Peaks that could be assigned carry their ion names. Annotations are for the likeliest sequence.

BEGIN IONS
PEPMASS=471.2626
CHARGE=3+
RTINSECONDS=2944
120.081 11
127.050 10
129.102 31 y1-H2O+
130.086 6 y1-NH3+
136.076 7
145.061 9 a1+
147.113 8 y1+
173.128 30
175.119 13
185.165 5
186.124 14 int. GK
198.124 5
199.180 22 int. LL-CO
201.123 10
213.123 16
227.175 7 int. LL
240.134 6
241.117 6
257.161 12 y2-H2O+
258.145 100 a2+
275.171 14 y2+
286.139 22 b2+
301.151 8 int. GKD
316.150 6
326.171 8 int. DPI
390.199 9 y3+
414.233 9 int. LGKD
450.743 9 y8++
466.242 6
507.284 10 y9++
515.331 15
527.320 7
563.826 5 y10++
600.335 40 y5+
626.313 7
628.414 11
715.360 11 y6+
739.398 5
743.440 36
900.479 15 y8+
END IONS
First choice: [+57.0215]-DLLLGKDPIDQK 35%; [+57.0215]-DLLLGKDPLDQK 35%
The sequence fits with Ile and with Leu.
Measured neutral mass: 1410.766 Da

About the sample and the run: Cleaved with trypsin. Precursors were fragmented using HCD; instrument: Q Exactive Plus.